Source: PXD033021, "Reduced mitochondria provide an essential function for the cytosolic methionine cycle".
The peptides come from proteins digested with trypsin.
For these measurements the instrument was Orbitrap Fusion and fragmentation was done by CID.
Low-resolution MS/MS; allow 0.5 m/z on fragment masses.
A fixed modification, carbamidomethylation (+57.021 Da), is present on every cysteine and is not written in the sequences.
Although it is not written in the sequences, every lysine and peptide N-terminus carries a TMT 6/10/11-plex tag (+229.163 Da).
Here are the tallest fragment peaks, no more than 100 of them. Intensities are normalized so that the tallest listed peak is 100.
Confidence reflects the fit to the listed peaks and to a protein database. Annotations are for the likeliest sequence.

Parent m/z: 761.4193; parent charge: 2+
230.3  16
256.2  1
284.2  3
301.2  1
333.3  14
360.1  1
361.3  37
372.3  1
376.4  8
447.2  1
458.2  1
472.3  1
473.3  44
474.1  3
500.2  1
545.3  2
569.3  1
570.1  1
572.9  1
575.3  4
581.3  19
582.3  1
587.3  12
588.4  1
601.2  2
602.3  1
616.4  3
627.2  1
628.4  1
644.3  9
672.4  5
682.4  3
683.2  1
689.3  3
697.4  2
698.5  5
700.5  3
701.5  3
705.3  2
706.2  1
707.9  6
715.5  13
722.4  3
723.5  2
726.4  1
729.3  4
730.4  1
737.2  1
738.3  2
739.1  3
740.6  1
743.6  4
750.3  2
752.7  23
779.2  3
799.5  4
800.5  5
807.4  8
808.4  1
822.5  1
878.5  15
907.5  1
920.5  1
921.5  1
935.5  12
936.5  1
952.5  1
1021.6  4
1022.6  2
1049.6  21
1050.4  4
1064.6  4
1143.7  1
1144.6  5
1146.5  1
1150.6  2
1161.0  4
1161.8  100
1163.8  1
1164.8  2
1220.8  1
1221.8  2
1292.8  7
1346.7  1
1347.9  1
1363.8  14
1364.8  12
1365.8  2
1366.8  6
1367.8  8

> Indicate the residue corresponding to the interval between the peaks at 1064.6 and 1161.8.
For a gap of 97.2, the match is proline (P), with residue mass 97.1.

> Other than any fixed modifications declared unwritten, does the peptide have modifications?
No, none to report.

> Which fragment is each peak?
y1 (376.4), y2 (473.3), y3 (587.3), y4 (715.5), y5 (878.5), y6 (1064.6), y7 (1161.8), y7²⁺ (581.3), b1 (361.3), b3 (644.3), b4 (807.4), b5 (935.5), b6 (1049.6), y4-H2O (697.4), y4-NH3 (698.5), y7-NH3 (1144.6), a1 (333.3), a3 (616.4), parent-H2O²⁺ (752.7), y2 iso1 (474.1), y3 iso1 (588.4), b4 iso1 (808.4), b5 iso1 (936.5), b6 iso1 (1050.4)

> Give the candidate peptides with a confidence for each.
MPWYQNPK
Confidence: 99%

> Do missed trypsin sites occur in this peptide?
Zero.